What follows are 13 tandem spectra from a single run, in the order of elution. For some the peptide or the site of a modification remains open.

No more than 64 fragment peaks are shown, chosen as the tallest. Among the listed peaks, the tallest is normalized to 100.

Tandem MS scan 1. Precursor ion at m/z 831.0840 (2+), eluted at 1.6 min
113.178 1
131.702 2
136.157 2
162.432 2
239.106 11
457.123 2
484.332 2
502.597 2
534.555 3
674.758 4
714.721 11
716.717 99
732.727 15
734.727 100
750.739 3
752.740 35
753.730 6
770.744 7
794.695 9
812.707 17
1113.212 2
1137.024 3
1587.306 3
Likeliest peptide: none found

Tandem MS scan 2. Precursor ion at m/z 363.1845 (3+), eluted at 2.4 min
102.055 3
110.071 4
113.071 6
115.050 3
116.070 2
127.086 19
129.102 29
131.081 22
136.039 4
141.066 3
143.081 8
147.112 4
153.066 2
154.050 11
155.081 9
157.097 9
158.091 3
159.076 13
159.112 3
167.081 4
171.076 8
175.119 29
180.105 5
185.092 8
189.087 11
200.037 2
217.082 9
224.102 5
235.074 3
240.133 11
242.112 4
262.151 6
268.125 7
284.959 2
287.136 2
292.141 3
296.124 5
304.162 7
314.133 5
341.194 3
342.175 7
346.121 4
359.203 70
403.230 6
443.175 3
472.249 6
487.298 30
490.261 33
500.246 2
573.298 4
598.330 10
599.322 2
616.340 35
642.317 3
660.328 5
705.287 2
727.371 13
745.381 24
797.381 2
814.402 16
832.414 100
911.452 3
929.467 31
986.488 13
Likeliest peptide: TGPSEEKPSR
Confidence: 99%
Identified fragments:
102.055 3 immonium E
110.071 4 ?
113.071 6 ?
115.050 3 ?
116.070 2 ?
127.086 19 internal GP-CO
129.102 29 ?
131.081 22 a2
136.039 4 ?
141.066 3 b2-H2O
143.081 8 ?
147.112 4 ?
153.066 2 ?
154.050 11 ?
155.081 9 internal GP
157.097 9 internal PS-CO
158.091 3 y1-NH3
159.076 13 b2
159.112 3 ?
167.081 4 internal PS-H2O
171.076 8 ?
175.119 29 y1
180.105 5 y3^2
185.092 8 internal PS
189.087 11 internal SE-CO
200.037 2 ?
217.082 9 internal SE
224.102 5 internal GPS-H2O
235.074 3 ?
240.133 11 ?
242.112 4 internal GPS
262.151 6 y2
268.125 7 ?
284.959 2 ?
287.136 2 ?
292.141 3 ?
296.124 5 internal PSE-H2O
304.162 7 ?
314.133 5 internal PSE
341.194 3 y3-H2O
342.175 7 y3-NH3
346.121 4 internal SEE
359.203 70 y3
403.230 6 ?
443.175 3 internal PSEE
472.249 6 ?
487.298 30 y4
490.261 33 ?
500.246 2 ?
573.298 4 ?
598.330 10 y5-H2O
599.322 2 ?
616.340 35 y5
642.317 3 ?
660.328 5 ?
705.287 2 ?
727.371 13 y6-H2O
745.381 24 y6
797.381 2 ?
814.402 16 y7-H2O
832.414 100 y7
911.452 3 y8-H2O
929.467 31 y8
986.488 13 y9

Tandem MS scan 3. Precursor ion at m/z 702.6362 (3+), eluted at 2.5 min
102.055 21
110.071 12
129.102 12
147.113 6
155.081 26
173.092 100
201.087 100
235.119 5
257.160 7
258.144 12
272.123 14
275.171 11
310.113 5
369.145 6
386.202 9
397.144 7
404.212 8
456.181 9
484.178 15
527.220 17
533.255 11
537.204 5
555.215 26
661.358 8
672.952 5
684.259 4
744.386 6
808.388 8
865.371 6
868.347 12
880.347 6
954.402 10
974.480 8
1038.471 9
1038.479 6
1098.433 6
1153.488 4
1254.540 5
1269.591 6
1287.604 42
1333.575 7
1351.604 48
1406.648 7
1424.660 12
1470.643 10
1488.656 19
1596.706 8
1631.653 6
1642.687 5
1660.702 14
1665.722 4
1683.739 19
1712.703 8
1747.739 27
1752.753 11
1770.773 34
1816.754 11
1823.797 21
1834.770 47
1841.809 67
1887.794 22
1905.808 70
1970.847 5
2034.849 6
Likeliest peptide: AEASSGDHPTDTEM(+15.99)KEEQK
Confidence: 99%
Identified fragments:
102.055 21 immonium E
110.071 12 immonium H
129.102 12 y1-H2O
147.113 6 y1
155.081 26 ?
173.092 100 a2
201.087 100 b2
235.119 5 internal HP
257.160 7 y2-H2O
258.144 12 y2-NH3
272.123 14 b3
275.171 11 y2
310.113 5 internal GDH
369.145 6 b8-H2O^2
386.202 9 y3-H2O
397.144 7 internal SGDH
404.212 8 y3
456.181 9 ?
484.178 15 ?
527.220 17 ?
533.255 11 y4
537.204 5 ?
555.215 26 ?
661.358 8 ?
672.952 5 ?
684.259 4 ?
744.386 6 y6-CH4SO
808.388 8 y6
865.371 6 y15-H2O^2
868.347 12 ?
880.347 6 ?
954.402 10 ?
974.480 8 y8-CH4SO
1038.471 9 ?
1038.479 6 y8
1098.433 6 ?
1153.488 4 ?
1254.540 5 y10
1269.591 6 ?
1287.604 42 y11-CH4SO
1333.575 7 ?
1351.604 48 y11
1406.648 7 ?
1424.660 12 y12-CH4SO
1470.643 10 y12-H2O
1488.656 19 y12
1596.706 8 y14-CH4SO
1631.653 6 ?
1642.687 5 y14-H2O
1660.702 14 y14
1665.722 4 ?
1683.739 19 y15-CH4SO
1712.703 8 ?
1747.739 27 y15
1752.753 11 ?
1770.773 34 y16-CH4SO
1816.754 11 y16-H2O
1823.797 21 ?
1834.770 47 y16
1841.809 67 y17-CH4SO
1887.794 22 y17-H2O
1905.808 70 y17
1970.847 5 y18-CH4SO
2034.849 6 y18

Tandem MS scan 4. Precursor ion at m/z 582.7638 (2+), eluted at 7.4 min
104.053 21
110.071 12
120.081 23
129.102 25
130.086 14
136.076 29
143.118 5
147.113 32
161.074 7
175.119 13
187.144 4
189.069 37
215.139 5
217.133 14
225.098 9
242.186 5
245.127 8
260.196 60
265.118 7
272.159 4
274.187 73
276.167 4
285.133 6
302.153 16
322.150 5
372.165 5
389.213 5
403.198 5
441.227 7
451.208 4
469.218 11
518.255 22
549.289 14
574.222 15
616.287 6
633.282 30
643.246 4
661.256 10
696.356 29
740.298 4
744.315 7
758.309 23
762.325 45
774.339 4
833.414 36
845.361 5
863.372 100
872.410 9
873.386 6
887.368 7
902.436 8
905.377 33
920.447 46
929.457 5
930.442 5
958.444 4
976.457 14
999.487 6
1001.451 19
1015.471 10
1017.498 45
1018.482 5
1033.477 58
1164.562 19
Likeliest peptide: MGLTEDEDVR
Confidence: 99%
Identified fragments:
104.053 21 immonium M
110.071 12 ?
120.081 23 ?
129.102 25 ?
130.086 14 ?
136.076 29 ?
143.118 5 ?
147.113 32 ?
161.074 7 a2
175.119 13 y1
187.144 4 internal LT-CO
189.069 37 b2
215.139 5 internal LT
217.133 14 ?
225.098 9 ?
242.186 5 ?
245.127 8 ?
260.196 60 ?
265.118 7 ?
272.159 4 internal GLT
274.187 73 y2
276.167 4 ?
285.133 6 ?
302.153 16 b3
322.150 5 ?
372.165 5 ?
389.213 5 y3
403.198 5 b4
441.227 7 ?
451.208 4 ?
469.218 11 ?
518.255 22 y4
549.289 14 ?
574.222 15 ?
616.287 6 ?
633.282 30 y5
643.246 4 ?
661.256 10 ?
696.356 29 ?
740.298 4 ?
744.315 7 y6-H2O
758.309 23 ?
762.325 45 y6
774.339 4 ?
833.414 36 ?
845.361 5 y7-H2O
863.372 100 y7
872.410 9 ?
873.386 6 ?
887.368 7 ?
902.436 8 ?
905.377 33 ?
920.447 46 ?
929.457 5 ?
930.442 5 ?
958.444 4 y8-H2O
976.457 14 y8
999.487 6 ?
1001.451 19 ?
1015.471 10 y9-H2O
1017.498 45 ?
1018.482 5 ?
1033.477 58 y9
1164.562 19 ?

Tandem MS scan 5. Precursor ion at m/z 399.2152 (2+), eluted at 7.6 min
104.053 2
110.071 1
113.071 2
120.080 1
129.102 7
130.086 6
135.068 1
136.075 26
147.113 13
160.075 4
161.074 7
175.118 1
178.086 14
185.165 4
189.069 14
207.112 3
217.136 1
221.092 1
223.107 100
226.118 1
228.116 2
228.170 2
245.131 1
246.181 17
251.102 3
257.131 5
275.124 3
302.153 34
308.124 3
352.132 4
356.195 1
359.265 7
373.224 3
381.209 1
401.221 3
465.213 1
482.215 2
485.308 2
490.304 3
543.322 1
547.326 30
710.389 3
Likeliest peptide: SYGMLVK
Confidence: 99%
Identified fragments:
104.053 2 immonium M
110.071 1 ?
113.071 2 ?
120.080 1 ?
129.102 7 y1-H2O
130.086 6 y1-NH3
135.068 1 ?
136.075 26 immonium Y
147.113 13 y1
160.075 4 ?
161.074 7 internal GM-CO
175.118 1 ?
178.086 14 ?
185.165 4 ?
189.069 14 internal GM
207.112 3 ?
217.136 1 internal ML-CO
221.092 1 internal YG
223.107 100 a2
226.118 1 ?
228.116 2 ?
228.170 2 y2-H2O
245.131 1 internal ML
246.181 17 y2
251.102 3 b2
257.131 5 ?
275.124 3 ?
302.153 34 internal GML
308.124 3 b3
352.132 4 internal YGM
356.195 1 ?
359.265 7 y3
373.224 3 ?
381.209 1 ?
401.221 3 internal GMLV
465.213 1 internal YGML
482.215 2 ?
485.308 2 ?
490.304 3 y4
543.322 1 ?
547.326 30 y5
710.389 3 y6

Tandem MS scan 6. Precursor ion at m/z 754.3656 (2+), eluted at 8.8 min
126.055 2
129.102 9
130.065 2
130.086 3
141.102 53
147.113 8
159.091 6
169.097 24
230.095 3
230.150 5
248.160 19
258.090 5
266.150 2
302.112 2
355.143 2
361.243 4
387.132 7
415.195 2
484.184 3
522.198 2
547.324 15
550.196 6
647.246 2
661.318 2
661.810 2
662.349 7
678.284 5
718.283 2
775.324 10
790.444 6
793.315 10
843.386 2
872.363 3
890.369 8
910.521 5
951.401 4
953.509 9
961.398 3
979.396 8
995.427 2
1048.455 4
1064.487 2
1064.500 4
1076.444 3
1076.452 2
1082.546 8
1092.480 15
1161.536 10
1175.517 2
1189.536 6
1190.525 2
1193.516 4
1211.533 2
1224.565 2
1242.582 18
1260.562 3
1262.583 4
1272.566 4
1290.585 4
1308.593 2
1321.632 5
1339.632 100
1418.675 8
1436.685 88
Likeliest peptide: APPC(+57.02)EYKDWLTK
Confidence: 99%
Identified fragments:
126.055 2 ?
129.102 9 y1-H2O
130.065 2 ?
130.086 3 y1-NH3
141.102 53 a2
147.113 8 y1
159.091 6 immonium W
169.097 24 b2
230.095 3 internal PC(+57.02)-CO
230.150 5 y2-H2O
248.160 19 y2
258.090 5 internal PC(+57.02)
266.150 2 b3
302.112 2 internal DW
355.143 2 internal PPC(+57.02)
361.243 4 y3
387.132 7 internal PC(+57.02)E
415.195 2 internal DWL
484.184 3 internal PPC(+57.02)E
522.198 2 ?
547.324 15 y4
550.196 6 internal PC(+57.02)EY
647.246 2 internal PPC(+57.02)EY
661.318 2 y10-H2O^2
661.810 2 y10-NH3^2
662.349 7 y5
678.284 5 ?
718.283 2 b6
775.324 10 ?
790.444 6 y6
793.315 10 internal PC(+57.02)EYKD
843.386 2 ?
872.363 3 ?
890.369 8 ?
910.521 5 ?
951.401 4 ?
953.509 9 y7
961.398 3 b8
979.396 8 ?
995.427 2 ?
1048.455 4 ?
1064.487 2 ?
1064.500 4 ?
1076.444 3 ?
1076.452 2 ?
1082.546 8 y8
1092.480 15 ?
1161.536 10 ?
1175.517 2 ?
1189.536 6 ?
1190.525 2 ?
1193.516 4 ?
1211.533 2 ?
1224.565 2 y9-H2O
1242.582 18 y9
1260.562 3 b10
1262.583 4 ?
1272.566 4 ?
1290.585 4 ?
1308.593 2 ?
1321.632 5 y10-H2O
1339.632 100 y10
1418.675 8 y11-H2O
1436.685 88 y11

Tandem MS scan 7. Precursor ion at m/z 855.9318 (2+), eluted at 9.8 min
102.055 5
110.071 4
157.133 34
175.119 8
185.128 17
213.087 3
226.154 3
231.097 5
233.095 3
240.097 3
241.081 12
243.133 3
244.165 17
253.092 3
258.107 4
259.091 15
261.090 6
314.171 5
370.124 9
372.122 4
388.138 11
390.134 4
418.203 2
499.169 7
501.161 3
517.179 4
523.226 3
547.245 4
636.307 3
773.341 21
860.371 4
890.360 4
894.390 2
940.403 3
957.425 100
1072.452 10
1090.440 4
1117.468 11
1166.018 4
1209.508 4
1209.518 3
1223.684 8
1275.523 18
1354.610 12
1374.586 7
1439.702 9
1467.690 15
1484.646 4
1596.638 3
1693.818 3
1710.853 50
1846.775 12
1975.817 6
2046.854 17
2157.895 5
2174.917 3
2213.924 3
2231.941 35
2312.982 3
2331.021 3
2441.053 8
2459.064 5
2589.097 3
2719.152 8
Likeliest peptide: (-17.03)-QNFDVRPQSGANGLPK
Confidence: 60%
Competing matches: none of these (40%)
Identified fragments:
102.055 5 ?
110.071 4 ?
157.133 34 ?
175.119 8 ?
185.128 17 ?
213.087 3 ?
226.154 3 y2-H2O
231.097 5 ?
233.095 3 ?
240.097 3 ?
241.081 12 ?
243.133 3 ?
244.165 17 y2
253.092 3 ?
258.107 4 ?
259.091 15 ?
261.090 6 ?
314.171 5 ?
370.124 9 ?
372.122 4 ?
388.138 11 ?
390.134 4 ?
418.203 2 ?
499.169 7 ?
501.161 3 ?
517.179 4 ?
523.226 3 ?
547.245 4 ?
636.307 3 ?
773.341 21 ?
860.371 4 ?
890.360 4 ?
894.390 2 ?
940.403 3 ?
957.425 100 ?
1072.452 10 ?
1090.440 4 ?
1117.468 11 ?
1166.018 4 ?
1209.508 4 ?
1209.518 3 ?
1223.684 8 y12
1275.523 18 ?
1354.610 12 b13
1374.586 7 ?
1439.702 9 a14
1467.690 15 b14
1484.646 4 ?
1596.638 3 ?
1693.818 3 ?
1710.853 50 precursor
1846.775 12 ?
1975.817 6 ?
2046.854 17 ?
2157.895 5 ?
2174.917 3 ?
2213.924 3 ?
2231.941 35 ?
2312.982 3 ?
2331.021 3 ?
2441.053 8 ?
2459.064 5 ?
2589.097 3 ?
2719.152 8 ?

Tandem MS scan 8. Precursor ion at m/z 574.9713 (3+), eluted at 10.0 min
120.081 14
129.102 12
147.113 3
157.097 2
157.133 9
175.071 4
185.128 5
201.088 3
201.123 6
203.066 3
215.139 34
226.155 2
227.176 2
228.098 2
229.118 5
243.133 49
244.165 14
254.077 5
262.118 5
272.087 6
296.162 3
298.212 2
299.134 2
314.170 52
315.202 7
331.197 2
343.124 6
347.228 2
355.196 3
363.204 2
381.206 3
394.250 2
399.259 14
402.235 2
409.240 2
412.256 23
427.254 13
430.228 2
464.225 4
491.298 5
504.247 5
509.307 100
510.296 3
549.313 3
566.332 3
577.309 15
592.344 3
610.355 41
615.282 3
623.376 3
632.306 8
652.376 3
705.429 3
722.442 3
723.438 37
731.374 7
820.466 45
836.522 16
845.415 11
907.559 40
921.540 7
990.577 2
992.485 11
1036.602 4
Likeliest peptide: DSSALASTGIPASAHLPK
Confidence: 90%
Identified fragments:
120.081 14 ?
129.102 12 y1-H2O
147.113 3 y1
157.097 2 ?
157.133 9 ?
175.071 4 a2
185.128 5 ?
201.088 3 ?
201.123 6 ?
203.066 3 b2
215.139 34 ?
226.155 2 y2-H2O
227.176 2 ?
228.098 2 ?
229.118 5 ?
243.133 49 ?
244.165 14 y2
254.077 5 ?
262.118 5 ?
272.087 6 b3-H2O
296.162 3 ?
298.212 2 ?
299.134 2 ?
314.170 52 ?
315.202 7 ?
331.197 2 ?
343.124 6 b4-H2O
347.228 2 ?
355.196 3 ?
363.204 2 ?
381.206 3 ?
394.250 2 ?
399.259 14 ?
402.235 2 ?
409.240 2 ?
412.256 23 ?
427.254 13 ?
430.228 2 ?
464.225 4 ?
491.298 5 ?
504.247 5 ?
509.307 100 ?
510.296 3 ?
549.313 3 ?
566.332 3 ?
577.309 15 ?
592.344 3 ?
610.355 41 ?
615.282 3 ?
623.376 3 ?
632.306 8 ?
652.376 3 y6
705.429 3 ?
722.442 3 ?
723.438 37 ?
731.374 7 b16-H2O^2
820.466 45 y8
836.522 16 ?
845.415 11 ?
907.559 40 ?
921.540 7 ?
990.577 2 y10
992.485 11 ?
1036.602 4 ?

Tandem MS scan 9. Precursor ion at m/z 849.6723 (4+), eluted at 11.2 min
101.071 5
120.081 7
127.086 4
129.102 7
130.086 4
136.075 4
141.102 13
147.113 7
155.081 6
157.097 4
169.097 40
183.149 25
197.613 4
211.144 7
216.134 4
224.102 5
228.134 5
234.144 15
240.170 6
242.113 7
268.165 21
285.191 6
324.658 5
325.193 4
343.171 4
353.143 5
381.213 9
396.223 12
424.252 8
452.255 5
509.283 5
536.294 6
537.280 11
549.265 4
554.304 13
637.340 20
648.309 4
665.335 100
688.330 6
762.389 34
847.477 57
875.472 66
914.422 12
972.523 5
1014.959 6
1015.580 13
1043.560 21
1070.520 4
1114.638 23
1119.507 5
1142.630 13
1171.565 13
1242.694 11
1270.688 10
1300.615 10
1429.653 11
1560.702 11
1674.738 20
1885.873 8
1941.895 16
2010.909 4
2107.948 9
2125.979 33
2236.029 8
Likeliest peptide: ERGPPQPLPAVQPSGPINMEETRPEGSYFSK
Confidence: 95%
Identified fragments:
101.071 5 immonium Q
120.081 7 immonium F
127.086 4 internal GP-CO
129.102 7 y1-H2O
130.086 4 y1-NH3
136.075 4 immonium Y
141.102 13 internal PA-CO
147.113 7 y1
155.081 6 internal GP
157.097 4 ?
169.097 40 internal PA
183.149 25 internal PL-CO
197.613 4 ?
211.144 7 internal PL
216.134 4 y2-H2O
224.102 5 internal PSG-H2O
228.134 5 internal VQ
234.144 15 y2
240.170 6 ?
242.113 7 internal PSG
268.165 21 internal PAV
285.191 6 ?
324.658 5 b6-NH3^2
325.193 4 ?
343.171 4 b3
353.143 5 ?
381.213 9 y3
396.223 12 internal PAVQ
424.252 8 ?
452.255 5 ?
509.283 5 a5
536.294 6 ?
537.280 11 b5
549.265 4 ?
554.304 13 ?
637.340 20 a6
648.309 4 b6-NH3
665.335 100 b6
688.330 6 y6
762.389 34 b7
847.477 57 a8
875.472 66 b8
914.422 12 y8
972.523 5 b9
1014.959 6 y18^2
1015.580 13 ?
1043.560 21 b10
1070.520 4 y9
1114.638 23 a11
1119.507 5 ?
1142.630 13 b11
1171.565 13 y10
1242.694 11 a12
1270.688 10 b12
1300.615 10 y11
1429.653 11 y12
1560.702 11 y13
1674.738 20 y14
1885.873 8 ?
1941.895 16 y17
2010.909 4 y18-H2O
2107.948 9 ?
2125.979 33 y19
2236.029 8 y20-H2O

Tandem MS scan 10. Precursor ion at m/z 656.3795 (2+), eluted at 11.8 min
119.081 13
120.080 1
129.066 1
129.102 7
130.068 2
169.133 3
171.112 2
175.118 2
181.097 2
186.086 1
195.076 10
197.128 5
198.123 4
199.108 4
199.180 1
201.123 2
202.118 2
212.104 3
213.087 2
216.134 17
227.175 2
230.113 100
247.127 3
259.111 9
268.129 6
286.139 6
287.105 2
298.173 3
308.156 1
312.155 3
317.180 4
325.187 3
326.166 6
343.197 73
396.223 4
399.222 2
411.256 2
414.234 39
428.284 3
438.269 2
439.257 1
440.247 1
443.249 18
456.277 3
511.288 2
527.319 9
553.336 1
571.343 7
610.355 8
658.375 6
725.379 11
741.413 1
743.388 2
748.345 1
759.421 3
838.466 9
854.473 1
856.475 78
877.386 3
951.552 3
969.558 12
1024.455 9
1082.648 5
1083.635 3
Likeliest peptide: TQLLPTSKPVDL
Confidence: 99%
Identified fragments:
119.081 13 ?
120.080 1 ?
129.066 1 ?
129.102 7 ?
130.068 2 ?
169.133 3 internal PV-CO
171.112 2 internal PT-CO
175.118 2 ?
181.097 2 internal PT-H2O
186.086 1 ?
195.076 10 ?
197.128 5 internal PV
198.123 4 internal SK-H2O
199.108 4 internal PT
199.180 1 internal LL-CO
201.123 2 ?
202.118 2 a2
212.104 3 b2-H2O
213.087 2 b2-NH3
216.134 17 internal SK
227.175 2 internal LL
230.113 100 b2
247.127 3 y2
259.111 9 ?
268.129 6 internal PTS-H2O
286.139 6 internal PTS
287.105 2 ?
298.173 3 ?
308.156 1 ?
312.155 3 internal PVD
317.180 4 internal TSK
325.187 3 b3-H2O
326.166 6 b3-NH3
343.197 73 b3
396.223 4 ?
399.222 2 internal LPTS
411.256 2 ?
414.234 39 internal PTSK
428.284 3 a4
438.269 2 b4-H2O
439.257 1 b4-NH3
440.247 1 internal KPVD
443.249 18 y4
456.277 3 b4
511.288 2 internal PTSKP
527.319 9 ?
553.336 1 b5
571.343 7 y5
610.355 8 internal PTSKPV
658.375 6 y6
725.379 11 ?
741.413 1 b7
743.388 2 ?
748.345 1 ?
759.421 3 y7
838.466 9 y8-H2O
854.473 1 ?
856.475 78 y8
877.386 3 ?
951.552 3 y9-H2O
969.558 12 y9
1024.455 9 ?
1082.648 5 y10
1083.635 3 ?

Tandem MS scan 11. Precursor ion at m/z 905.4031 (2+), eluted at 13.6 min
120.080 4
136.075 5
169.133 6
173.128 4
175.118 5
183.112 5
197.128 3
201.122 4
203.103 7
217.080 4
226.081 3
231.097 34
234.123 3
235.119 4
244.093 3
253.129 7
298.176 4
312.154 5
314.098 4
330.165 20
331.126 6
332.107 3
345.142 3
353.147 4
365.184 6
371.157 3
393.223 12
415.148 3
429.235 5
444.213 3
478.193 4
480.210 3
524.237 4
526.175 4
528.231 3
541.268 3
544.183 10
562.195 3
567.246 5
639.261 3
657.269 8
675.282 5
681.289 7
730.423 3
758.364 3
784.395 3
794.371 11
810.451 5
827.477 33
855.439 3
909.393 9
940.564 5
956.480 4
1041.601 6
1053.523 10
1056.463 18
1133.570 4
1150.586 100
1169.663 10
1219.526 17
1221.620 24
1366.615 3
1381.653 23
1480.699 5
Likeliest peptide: ISENFYFDLNSDSMK
Confidence: 99%
Identified fragments:
120.080 4 immonium F
136.075 5 immonium Y
169.133 6 ?
173.128 4 a2
175.118 5 ?
183.112 5 b2-H2O
197.128 3 ?
201.122 4 b2
203.103 7 ?
217.080 4 ?
226.081 3 ?
231.097 34 ?
234.123 3 ?
235.119 4 ?
244.093 3 ?
253.129 7 ?
298.176 4 ?
312.154 5 b3-H2O
314.098 4 ?
330.165 20 b3
331.126 6 internal SEN
332.107 3 ?
345.142 3 ?
353.147 4 ?
365.184 6 y3
371.157 3 ?
393.223 12 ?
415.148 3 ?
429.235 5 ?
444.213 3 b4
478.193 4 internal SENF
480.210 3 y4
524.237 4 ?
526.175 4 ?
528.231 3 ?
541.268 3 ?
544.183 10 ?
562.195 3 ?
567.246 5 y5
639.261 3 ?
657.269 8 ?
675.282 5 y11-NH3^2
681.289 7 y6
730.423 3 ?
758.364 3 ?
784.395 3 ?
794.371 11 y7
810.451 5 ?
827.477 33 ?
855.439 3 ?
909.393 9 y8
940.564 5 ?
956.480 4 ?
1041.601 6 ?
1053.523 10 ?
1056.463 18 y9
1133.570 4 ?
1150.586 100 ?
1169.663 10 ?
1219.526 17 y10
1221.620 24 ?
1366.615 3 y11
1381.653 23 ?
1480.699 5 ?

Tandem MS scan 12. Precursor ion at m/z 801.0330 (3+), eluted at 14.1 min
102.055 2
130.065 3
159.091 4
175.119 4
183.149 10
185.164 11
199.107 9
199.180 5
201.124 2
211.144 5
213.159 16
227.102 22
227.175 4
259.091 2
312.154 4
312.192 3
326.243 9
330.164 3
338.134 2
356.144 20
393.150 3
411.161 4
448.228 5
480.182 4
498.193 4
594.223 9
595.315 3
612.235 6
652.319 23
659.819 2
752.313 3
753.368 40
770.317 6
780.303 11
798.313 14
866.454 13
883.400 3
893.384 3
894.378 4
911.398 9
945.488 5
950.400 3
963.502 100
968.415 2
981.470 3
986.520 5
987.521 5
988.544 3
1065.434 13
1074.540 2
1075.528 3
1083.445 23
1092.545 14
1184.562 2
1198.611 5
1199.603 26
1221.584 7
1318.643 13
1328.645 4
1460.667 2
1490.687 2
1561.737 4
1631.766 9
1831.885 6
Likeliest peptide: ESGHSNWLGDPEEPLTGFSWR
Confidence: 99%
Identified fragments:
102.055 2 a1
130.065 3 ?
159.091 4 immonium W
175.119 4 y1
183.149 10 internal PL-CO
185.164 11 ?
199.107 9 internal PE-CO
199.180 5 ?
201.124 2 ?
211.144 5 internal PL
213.159 16 ?
227.102 22 internal PE
227.175 4 ?
259.091 2 internal EE
312.154 4 ?
312.192 3 internal PLT
326.243 9 ?
330.164 3 ?
338.134 2 internal PEE-H2O
356.144 20 internal PEE
393.150 3 b4-H2O
411.161 4 b4
448.228 5 y3
480.182 4 b5-H2O
498.193 4 b5
594.223 9 b6-H2O
595.315 3 ?
612.235 6 b6
652.319 23 y5
659.819 2 y11^2
752.313 3 ?
753.368 40 y6
770.317 6 a7
780.303 11 b7-H2O
798.313 14 b7
866.454 13 y7
883.400 3 a8
893.384 3 b8-H2O
894.378 4 b8-NH3
911.398 9 b8
945.488 5 y8-H2O
950.400 3 b9-H2O
963.502 100 y8
968.415 2 b9
981.470 3 ?
986.520 5 ?
987.521 5 ?
988.544 3 ?
1065.434 13 b10-H2O
1074.540 2 y9-H2O
1075.528 3 ?
1083.445 23 b10
1092.545 14 y9
1184.562 2 ?
1198.611 5 ?
1199.603 26 ?
1221.584 7 y10
1318.643 13 y11
1328.645 4 ?
1460.667 2 ?
1490.687 2 y13
1561.737 4 ?
1631.766 9 ?
1831.885 6 ?

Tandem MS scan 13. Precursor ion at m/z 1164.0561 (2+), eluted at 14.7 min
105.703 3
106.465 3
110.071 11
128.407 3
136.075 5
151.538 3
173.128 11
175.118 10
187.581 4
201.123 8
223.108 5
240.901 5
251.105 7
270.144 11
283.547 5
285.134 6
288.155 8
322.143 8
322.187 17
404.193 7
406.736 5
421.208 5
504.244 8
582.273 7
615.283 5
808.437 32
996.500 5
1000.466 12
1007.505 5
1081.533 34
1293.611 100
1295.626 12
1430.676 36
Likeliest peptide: TVSYAVEFHPDTGDIIMEFR
Confidence: 90%
Identified fragments:
105.703 3 ?
106.465 3 ?
110.071 11 immonium H
128.407 3 ?
136.075 5 immonium Y
151.538 3 ?
173.128 11 a2
175.118 10 y1
187.581 4 ?
201.123 8 b2
223.108 5 ?
240.901 5 ?
251.105 7 ?
270.144 11 b3-H2O
283.547 5 ?
285.134 6 internal FH
288.155 8 b3
322.143 8 ?
322.187 17 y2
404.193 7 ?
406.736 5 ?
421.208 5 internal VSYA
504.244 8 b5-H2O
582.273 7 y4
615.283 5 ?
808.437 32 y6
996.500 5 ?
1000.466 12 ?
1007.505 5 ?
1081.533 34 y9
1293.611 100 y11
1295.626 12 ?
1430.676 36 y12

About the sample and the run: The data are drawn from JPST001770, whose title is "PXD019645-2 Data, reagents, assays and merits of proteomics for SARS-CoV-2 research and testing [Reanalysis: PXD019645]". The sample was digested using trypsin. Instrument = Orbitrap Fusion Lumos.